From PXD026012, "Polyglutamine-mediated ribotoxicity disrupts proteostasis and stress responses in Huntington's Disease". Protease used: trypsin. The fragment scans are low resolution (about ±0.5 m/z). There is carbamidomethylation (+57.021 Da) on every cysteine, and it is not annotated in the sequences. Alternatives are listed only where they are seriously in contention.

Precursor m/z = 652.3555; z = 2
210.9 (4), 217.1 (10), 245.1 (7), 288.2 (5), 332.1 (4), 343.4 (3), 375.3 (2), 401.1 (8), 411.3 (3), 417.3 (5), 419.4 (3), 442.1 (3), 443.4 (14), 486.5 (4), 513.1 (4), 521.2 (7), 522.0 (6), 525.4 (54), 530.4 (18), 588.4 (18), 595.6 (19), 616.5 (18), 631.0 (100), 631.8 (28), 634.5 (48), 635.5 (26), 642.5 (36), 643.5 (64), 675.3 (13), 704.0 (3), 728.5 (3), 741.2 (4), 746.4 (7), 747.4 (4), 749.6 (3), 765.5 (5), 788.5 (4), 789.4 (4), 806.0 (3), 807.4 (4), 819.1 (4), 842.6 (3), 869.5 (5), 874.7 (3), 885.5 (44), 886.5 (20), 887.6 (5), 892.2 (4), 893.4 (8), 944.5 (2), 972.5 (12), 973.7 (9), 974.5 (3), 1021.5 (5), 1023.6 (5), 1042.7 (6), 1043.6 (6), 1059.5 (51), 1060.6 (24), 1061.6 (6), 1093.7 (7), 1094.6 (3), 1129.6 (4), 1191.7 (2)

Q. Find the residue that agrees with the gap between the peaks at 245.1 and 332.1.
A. The gap equals 87.0 and corresponds to serine (S), which has a residue mass of 87.0.

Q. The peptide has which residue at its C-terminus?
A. Arginine (R)

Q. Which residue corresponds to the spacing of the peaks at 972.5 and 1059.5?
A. The match is serine (S): gap 87.0, residue mass 87.0.

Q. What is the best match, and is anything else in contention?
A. IMSSPLSK[Carbamyl]ELR
Assignment confidence: strong, 90%

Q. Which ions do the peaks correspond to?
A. 217.1 a2 | 245.1 b2 | 288.2 y2 | 332.1 b3 | 401.1 b4-H2O | 417.3 y3 | 443.4 y7^2+ | 530.4 y9^2+ | 588.4 y4 | 643.5 precursor-H2O^2+ | 675.3 y5 | 788.5 y6 | 869.5 b8-H2O | 885.5 y7 | 886.5 y7 13C | 972.5 y8 | 1059.5 y9 | 1060.6 y9 13C | 1129.6 b10

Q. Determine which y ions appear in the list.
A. y2, y3, y4, y5, y6, y7, y8 and y9.

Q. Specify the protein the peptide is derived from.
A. Ribosomal protein uL24-like (RPL26L1, Q9UNX3, Homo sapiens), residues 29 to 39; it is shared, with other genes numbering 2.